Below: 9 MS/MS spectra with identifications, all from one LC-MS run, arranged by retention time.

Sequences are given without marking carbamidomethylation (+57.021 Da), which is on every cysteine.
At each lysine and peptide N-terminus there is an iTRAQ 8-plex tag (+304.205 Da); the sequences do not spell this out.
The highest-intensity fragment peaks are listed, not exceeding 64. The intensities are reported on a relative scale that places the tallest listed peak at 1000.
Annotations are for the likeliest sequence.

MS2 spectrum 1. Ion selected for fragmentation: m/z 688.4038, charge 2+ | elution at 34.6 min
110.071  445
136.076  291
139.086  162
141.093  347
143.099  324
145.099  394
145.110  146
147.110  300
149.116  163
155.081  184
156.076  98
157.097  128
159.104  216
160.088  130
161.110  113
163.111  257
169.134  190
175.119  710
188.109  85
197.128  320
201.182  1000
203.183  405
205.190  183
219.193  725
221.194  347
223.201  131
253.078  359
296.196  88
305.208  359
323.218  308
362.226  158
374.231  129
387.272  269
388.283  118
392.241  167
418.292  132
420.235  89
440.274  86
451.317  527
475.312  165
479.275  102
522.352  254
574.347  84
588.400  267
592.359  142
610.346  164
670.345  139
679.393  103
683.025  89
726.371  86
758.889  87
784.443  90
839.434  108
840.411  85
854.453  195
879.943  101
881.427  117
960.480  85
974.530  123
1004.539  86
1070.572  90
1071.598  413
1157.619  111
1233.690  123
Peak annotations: y1 +K = 451.317, y2 +A = 522.352, y4 +FD = 784.443, b1 +S = 392.241, b2 +S = 479.275, b3 +I = 592.359, b5 +FD = 854.453, b3-H2O = 574.347, precursor-H2O++ = 679.393
Rank 1: SSIFDAK, probable, 90%
Error: -2.8 ppm | Bond coverage: 5 of 6

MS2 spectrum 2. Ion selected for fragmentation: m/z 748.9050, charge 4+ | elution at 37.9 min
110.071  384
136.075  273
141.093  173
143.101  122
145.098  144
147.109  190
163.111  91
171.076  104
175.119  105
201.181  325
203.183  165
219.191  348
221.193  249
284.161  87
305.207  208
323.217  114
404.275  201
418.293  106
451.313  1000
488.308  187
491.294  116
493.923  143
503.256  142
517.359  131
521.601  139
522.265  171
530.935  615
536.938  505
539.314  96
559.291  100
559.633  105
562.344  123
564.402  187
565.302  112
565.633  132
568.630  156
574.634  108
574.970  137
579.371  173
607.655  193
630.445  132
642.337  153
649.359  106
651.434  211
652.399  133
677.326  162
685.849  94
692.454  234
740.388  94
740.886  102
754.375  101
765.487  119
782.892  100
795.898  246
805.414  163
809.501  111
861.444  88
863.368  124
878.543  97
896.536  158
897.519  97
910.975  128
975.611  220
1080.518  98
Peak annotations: y1 +K = 451.313, y2 +I = 564.402, y3 +S = 651.434, y5 +GT = 809.501, y6 +S = 896.536, b2 +YA = 539.314, b3 +I = 652.399, b4 +L = 765.487, b8++ = 642.337, b9++ +S = 685.849, b10++ +H = 754.375, b10+++ = 503.256, b11+++ +T = 536.938, b12++ +I = 861.444, b12+++ = 574.634, b13++ +V = 910.975, b13+++ = 607.655, b11-H2O++ = 795.898, imm. H = 110.071, imm. Y = 136.075, b12+++ iso1 = 574.970
Rank 1: YAILHHEDSHTIVFESGTSIK, confident, 99%
Error: -0.2 ppm | Bond coverage: 14 of 20

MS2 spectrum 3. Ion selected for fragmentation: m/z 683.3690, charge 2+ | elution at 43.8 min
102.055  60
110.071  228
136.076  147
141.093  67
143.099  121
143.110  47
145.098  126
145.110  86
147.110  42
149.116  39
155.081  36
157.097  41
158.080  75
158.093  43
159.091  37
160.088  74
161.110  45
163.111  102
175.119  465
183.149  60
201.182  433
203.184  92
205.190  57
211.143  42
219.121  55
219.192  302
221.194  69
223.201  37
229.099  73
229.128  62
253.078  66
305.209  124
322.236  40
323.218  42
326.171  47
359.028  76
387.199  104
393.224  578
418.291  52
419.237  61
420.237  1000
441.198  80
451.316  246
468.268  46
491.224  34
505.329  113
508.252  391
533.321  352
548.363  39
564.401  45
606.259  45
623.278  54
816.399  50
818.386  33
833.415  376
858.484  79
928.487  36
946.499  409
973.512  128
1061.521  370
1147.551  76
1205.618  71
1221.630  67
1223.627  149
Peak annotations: y1 +R = 175.119, y3 +FA = 393.224, y4 +D = 508.252, y5 +D = 623.278, y7 +PI = 833.415, y8 +L = 946.499, b1 +D = 420.237, b2 +L = 533.321, b5 +PID = 858.484, b6 +D = 973.512, y1-NH3 = 158.093, y2-NH3 = 229.128, y4-NH3 = 491.224, y8-H2O = 928.487, a2 = 505.329, internal LP-CO = 183.149, internal LP = 211.143, internal PID = 326.171, internal PIDD = 441.198
Rank 1: DLPIDDFAR, confident, 99%
Error: -0.6 ppm | Bond coverage: 6 of 8 | From protein: Putative malate dehydrogenase, cytoplasmic isoform X2 (C7M84_016800, A0A423SLW8)

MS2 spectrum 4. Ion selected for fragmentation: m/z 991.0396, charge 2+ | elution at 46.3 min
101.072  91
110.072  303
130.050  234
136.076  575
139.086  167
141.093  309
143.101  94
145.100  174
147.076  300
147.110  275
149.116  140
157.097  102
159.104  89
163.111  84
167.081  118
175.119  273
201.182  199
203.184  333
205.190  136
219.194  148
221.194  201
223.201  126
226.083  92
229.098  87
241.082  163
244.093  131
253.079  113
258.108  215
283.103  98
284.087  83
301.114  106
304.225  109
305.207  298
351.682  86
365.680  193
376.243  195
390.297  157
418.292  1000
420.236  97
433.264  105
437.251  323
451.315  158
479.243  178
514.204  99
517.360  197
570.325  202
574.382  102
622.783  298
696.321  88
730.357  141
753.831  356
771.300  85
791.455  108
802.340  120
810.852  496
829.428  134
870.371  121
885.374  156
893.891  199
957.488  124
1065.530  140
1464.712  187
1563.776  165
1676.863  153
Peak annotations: y1 +R = 175.119, y3 +YV = 437.251, y9 = 1065.530, y13 = 1464.712, y14 +V = 1563.776, b1 +L = 418.292, b2 +V = 517.360, b3 +G = 574.382, a1 = 390.297, imm. Q = 101.072, imm. Y = 136.076
Rank 1: LVGLNDLNQGTDYVR, probable, 90%
Error: +3.2 ppm | Bond coverage: 6 of 14

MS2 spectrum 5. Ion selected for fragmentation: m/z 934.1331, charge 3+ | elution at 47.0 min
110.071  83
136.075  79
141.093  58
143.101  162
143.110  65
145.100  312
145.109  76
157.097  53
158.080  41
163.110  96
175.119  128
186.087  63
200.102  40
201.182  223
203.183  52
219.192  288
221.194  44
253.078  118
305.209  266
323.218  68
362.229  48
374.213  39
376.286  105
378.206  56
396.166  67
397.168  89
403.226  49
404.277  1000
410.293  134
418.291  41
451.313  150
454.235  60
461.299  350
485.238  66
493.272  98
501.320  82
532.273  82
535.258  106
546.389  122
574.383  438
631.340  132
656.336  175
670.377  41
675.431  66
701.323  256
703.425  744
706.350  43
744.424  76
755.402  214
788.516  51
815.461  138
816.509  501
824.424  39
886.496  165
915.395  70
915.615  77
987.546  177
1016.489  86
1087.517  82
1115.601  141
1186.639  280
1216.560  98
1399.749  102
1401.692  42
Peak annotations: y1 +R = 175.119, y3 +VE = 403.226, y4 +E = 532.273, y5 +V = 631.340, y6 +I = 744.424, y7 +A = 815.461, y8 +A = 886.496, y9 +T = 987.546, y10 +Q = 1115.601, y11 +A = 1186.639, y14 +GGV = 1399.749, b1 +G = 362.229, b2 +M = 493.272, b3 +Y = 656.336, b4 +V = 755.402, b6 +CT = 1016.489, b7 +A = 1087.517, b8 +E = 1216.560, internal AGG = 186.087, imm. Y = 136.075
Rank 1: GMYVCTAENAGGVAQTAAIVEVER, confident, 99%
Error: -2.3 ppm | Bond coverage: 18 of 23 | From protein: Putative basement membrane-specific heparan sulfate proteoglycan core protein isoform X11 (C7M84_005268, A0A3R7SUV3)

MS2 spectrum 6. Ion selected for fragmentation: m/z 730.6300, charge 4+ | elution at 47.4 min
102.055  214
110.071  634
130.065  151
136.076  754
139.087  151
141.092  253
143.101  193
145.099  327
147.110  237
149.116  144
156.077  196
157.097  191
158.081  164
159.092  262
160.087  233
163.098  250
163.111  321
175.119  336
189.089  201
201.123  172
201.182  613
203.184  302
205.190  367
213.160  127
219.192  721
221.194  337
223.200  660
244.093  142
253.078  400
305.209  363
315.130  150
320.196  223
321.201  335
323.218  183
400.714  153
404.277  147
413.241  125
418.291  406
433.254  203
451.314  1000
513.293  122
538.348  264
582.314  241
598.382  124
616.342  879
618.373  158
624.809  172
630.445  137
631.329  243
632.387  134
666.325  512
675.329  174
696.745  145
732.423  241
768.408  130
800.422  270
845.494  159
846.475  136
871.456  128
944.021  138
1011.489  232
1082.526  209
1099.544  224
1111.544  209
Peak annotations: y1 +K = 451.314, y2 +S = 538.348, y4 +DD = 768.408, y7 +GGE = 1011.489, y8 +A = 1082.526, b3 +GYG = 582.314, b5 +FA = 800.422, b6 +A = 871.456, b10 = 1099.544, imm. E = 102.055, imm. Y = 136.076
Rank 1: GYGFAAGGGGVLVAENIAGGEDDSK, probable, 90%
Error: +1.3 ppm | Bond coverage: 9 of 24 | From protein: Muscle LIM protein Mlp84B (C7M84_005724, A0A423TH89)

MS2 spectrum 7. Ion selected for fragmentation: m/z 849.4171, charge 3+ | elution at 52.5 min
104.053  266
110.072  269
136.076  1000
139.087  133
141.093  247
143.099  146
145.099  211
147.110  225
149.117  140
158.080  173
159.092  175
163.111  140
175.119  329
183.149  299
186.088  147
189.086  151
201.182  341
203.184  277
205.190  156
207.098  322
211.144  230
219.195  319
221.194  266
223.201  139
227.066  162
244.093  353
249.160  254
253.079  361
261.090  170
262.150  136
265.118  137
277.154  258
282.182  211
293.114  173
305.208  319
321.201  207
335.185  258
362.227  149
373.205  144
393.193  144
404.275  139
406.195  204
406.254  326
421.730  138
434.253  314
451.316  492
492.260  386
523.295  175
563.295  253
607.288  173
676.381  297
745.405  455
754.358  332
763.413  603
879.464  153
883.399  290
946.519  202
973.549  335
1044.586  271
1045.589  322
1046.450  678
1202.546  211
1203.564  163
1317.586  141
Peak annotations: y1 +R = 175.119, y2 +S = 262.150, y3 +M = 393.193, y4 +V = 492.260, y5 +D = 607.288, y6 +F = 754.358, y7 +E = 883.399, y8 +Y = 1046.450, y10 +GV = 1202.546, y11 +D = 1317.586, b1 +E = 434.253, b2 +E = 563.295, b3 +L = 676.381, b4 +S = 763.413, b6 +PL = 973.549, b7 +A = 1044.586, b4-H2O = 745.405, a1 = 406.254, internal PL-CO = 183.149, internal GQ = 186.088, internal PL = 211.144, internal QD = 244.093, internal YE-CO = 265.118, internal PLA = 282.182, internal YE = 293.114, imm. M = 104.053, imm. Y = 136.076, b7 iso1 = 1045.589
Rank 1: EELSPLAGQDGVYEFDVMSR, confident, 99%
Error: -0.7 ppm | Bond coverage: 16 of 19 | From protein: Dolichyl-diphosphooligosaccharide--protein glycosyltransferase subunit 2 (C7M84_014726, A0A3R7QH39)

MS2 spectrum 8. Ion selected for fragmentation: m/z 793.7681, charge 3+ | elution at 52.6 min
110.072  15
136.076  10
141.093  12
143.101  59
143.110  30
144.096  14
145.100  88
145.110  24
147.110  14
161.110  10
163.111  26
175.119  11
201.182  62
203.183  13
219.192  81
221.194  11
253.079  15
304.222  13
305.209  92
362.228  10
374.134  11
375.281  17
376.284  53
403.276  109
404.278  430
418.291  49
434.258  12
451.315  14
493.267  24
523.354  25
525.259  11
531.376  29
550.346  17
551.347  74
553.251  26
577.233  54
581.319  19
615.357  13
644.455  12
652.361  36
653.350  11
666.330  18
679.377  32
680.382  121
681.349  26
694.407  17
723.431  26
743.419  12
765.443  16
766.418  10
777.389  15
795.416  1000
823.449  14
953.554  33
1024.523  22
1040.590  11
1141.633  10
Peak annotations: y1 +R = 175.119, y5 = 615.357, y6 +Q = 743.419, y8 +PL = 953.554, y9 +S = 1040.590, y10 +T = 1141.633, b1 +E = 434.258, b2 +F = 581.319, b3 +I = 694.407, b4 +E = 823.449, b6 +SN = 1024.523
Rank 1: EFIESNLTTSPLQALQQR, probable, 90%
Error: +3.2 ppm | Bond coverage: 11 of 17 | From protein: Eukaryotic translation initiation factor 3 subunit E (C7M84_023789, A0A423U309)

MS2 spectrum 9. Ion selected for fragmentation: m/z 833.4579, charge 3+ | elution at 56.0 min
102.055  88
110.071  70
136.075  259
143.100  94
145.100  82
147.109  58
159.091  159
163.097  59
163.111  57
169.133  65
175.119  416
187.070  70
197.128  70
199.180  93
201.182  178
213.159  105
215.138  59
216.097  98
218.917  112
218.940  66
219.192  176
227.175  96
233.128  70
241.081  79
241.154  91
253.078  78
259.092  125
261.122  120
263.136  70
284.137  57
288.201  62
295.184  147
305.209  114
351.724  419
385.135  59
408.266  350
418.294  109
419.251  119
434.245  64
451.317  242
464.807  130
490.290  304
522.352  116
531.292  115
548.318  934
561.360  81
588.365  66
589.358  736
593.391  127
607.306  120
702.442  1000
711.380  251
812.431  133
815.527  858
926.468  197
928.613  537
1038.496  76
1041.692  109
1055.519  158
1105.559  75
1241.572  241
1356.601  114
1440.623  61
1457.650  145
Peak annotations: y1 +R = 175.119, y2 +I = 288.201, y4 +PY = 548.318, y5 +Y = 711.380, y6 +T = 812.431, y7 +N = 926.468, y8 +E = 1055.519, y10 +GE = 1241.572, y11 +D = 1356.601, y12 +T = 1457.650, b1 +N = 419.251, b2 +A = 490.290, b3 +V = 589.358, b4 +I = 702.442, b5 +L = 815.527, b6 +L = 928.613, b7 +I = 1041.692, y4-NH3 = 531.292, y12-NH3 = 1440.623, a3 = 561.360, internal GE = 187.070, internal IT-H2O = 197.128, internal IL-CO = 199.180, internal VI = 213.159, internal IT = 215.138, internal NT = 216.097, internal IL = 227.175, internal YP-CO = 233.128, internal EE-H2O = 241.081, internal EE = 259.092, internal YP = 261.122, imm. E = 102.055, imm. Y = 136.075, intact tag = 305.209
Rank 1: NAVILLITDGEENTYPYIR, confident, 99%
Error: +5.9 ppm | Bond coverage: 16 of 18 | From protein: VWFA domain-containing protein (C7M84_015310, A0A423SR26)

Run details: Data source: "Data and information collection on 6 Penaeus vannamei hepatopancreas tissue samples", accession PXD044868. The sample was sourced from Penaeus vannamei. Sample details: material: hepatopancreas; treatment: white spot syndrome virus infection; time: 12 h post infection. Cleavage enzyme: trypsin. Instrument = Q Exactive HF.